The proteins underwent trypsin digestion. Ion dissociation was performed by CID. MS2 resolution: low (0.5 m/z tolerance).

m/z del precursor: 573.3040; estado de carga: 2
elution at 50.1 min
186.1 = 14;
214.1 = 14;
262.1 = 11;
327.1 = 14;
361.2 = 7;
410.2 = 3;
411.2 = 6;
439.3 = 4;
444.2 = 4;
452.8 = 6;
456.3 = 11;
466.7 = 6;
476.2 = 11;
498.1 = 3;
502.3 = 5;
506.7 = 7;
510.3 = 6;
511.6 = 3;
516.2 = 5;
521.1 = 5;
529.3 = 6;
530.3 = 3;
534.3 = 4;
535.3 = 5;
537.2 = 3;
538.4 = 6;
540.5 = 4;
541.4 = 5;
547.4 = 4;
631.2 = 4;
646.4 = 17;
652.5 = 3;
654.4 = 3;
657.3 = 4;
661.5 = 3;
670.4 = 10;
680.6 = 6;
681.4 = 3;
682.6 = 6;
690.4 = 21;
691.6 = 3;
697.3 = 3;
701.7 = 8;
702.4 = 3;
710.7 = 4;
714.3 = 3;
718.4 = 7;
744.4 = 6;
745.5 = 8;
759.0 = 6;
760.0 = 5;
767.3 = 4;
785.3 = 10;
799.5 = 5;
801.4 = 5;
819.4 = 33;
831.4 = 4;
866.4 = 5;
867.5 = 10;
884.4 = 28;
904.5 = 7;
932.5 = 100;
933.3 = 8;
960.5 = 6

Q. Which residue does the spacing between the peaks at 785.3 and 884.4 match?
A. The observed gap, 99.1, agrees with the residue mass of valine (V), 99.1.

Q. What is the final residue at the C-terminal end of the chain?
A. Aspartate [D].

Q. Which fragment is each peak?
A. 262.1: y2 +KD, 361.2: y3 +V, 476.2: y4 +D, 690.4: y6 +LT, 819.4: y7 +E, 932.5: y8 +L, 214.1: b2 +NV, 327.1: b3 +L, 456.3: b4 +E, 670.4: b6 +LT, 785.3: b7 +D, 884.4: b8 +V, 801.4: y7-H2O, 439.3: b4-NH3, 866.4: b8-H2O, 867.5: b8-NH3, 186.1: a2

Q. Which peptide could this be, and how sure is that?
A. NVLELTDVKD [99%]

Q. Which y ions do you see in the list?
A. y2, y3, y4, y6, y7 and y8.